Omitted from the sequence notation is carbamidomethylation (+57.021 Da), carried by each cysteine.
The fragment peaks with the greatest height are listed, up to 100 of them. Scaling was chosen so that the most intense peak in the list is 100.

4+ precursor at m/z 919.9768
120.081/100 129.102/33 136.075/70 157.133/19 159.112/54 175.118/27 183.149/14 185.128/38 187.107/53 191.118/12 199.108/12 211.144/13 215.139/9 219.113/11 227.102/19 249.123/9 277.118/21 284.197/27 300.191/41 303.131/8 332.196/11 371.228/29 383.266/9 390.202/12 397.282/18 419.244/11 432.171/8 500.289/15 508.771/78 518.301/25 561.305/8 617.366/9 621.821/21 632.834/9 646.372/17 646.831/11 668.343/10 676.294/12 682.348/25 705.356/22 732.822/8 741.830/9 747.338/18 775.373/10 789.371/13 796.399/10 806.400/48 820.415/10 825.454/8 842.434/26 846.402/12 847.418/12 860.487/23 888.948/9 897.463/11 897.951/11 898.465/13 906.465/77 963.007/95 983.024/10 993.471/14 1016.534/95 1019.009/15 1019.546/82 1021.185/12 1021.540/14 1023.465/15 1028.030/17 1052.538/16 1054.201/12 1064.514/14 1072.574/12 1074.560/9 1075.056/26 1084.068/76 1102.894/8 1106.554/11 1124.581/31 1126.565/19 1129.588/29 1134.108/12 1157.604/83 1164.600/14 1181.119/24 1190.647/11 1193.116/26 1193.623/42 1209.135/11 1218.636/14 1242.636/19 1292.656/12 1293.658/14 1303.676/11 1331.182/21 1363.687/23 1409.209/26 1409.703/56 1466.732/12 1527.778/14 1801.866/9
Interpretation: SVIAFVKDPDGYAFELIQRPSTPEPLCQVMLR
ID confidence: very high
Modified residues: only the fixed ones
Molecular formula: C166H262N42O48S2
Theoretical neutral mass: 3675.8793 Da
Mass error: -0.3 ppm
Share of listed intensity explained: 77%
Bonds covered: 23 of 31
Protein match: Lactoylglutathione lyase (GLYI-21, I1MFH9)
Order not fixed by the main ion series: S1-V2, P9-D10, P20-T22, P23-E24, P25-L26, Q28-V29, M30-L31
What each peak is: [(120.081, "immonium F"), (963.007, "y16(2+)"), (1016.534, "y8"), (1157.604, "y19(2+)"), (1019.546, "y17(2+)"), (508.771, "y8(2+)"), (906.465, "y15(2+)"), (1084.068, "y18(2+)"), (136.075, "immonium Y"), (1409.703, "y24(2+) iso1"), (159.112, "a2"), (187.107, "b2"), (806.400, "y6"), (1193.623, "y20(2+) iso1"), (300.191, "b3"), (185.128, "IA internal"), (1129.588, "b11"), (371.228, "b4"), (284.197, "VIA internal"), (175.118, "y1"), (1409.209, "y24(2+)"), (1193.116, "y20(2+)"), (1075.056, "y18-18(2+)"), (842.434, "y14(2+)"), (518.301, "b5"), (682.348, "b13(2+)"), (860.487, "b8"), (1363.687, "b13"), (621.821, "y10(2+)"), (277.118, "FE internal"), (1331.182, "b24(2+)"), (1126.565, "y29(3+)"), (227.102, "PE internal"), (1242.636, "y10"), (157.133, "IA-28 internal"), (646.372, "y5"), (500.289, "b5-18"), (183.149, "PL-28 internal"), (1293.658, "b12 iso1"), (1527.778, "y13"), (211.144, "PL internal"), (789.371, "y6-17"), (390.202, "FEL internal"), (1292.656, "b12"), (1072.574, "b10"), (1466.732, "y25(2+)"), (199.108, "TP internal"), (191.118, "AF-28 internal"), (219.113, "AF internal"), (897.951, "y15-17(2+)"), (419.244, "y3"), (646.831, "b12(2+)"), (332.196, "IAF internal"), (897.463, "y15-18(2+)"), (1209.135, "b22-18(2+)"), (617.366, "b6"), (249.123, "FE-28 internal"), (1102.894, "y28(3+)")]

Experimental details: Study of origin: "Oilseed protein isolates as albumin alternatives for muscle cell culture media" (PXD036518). enzyme=trypsin. Spectra from Orbitrap Exploris 480, fragmentation method HCD.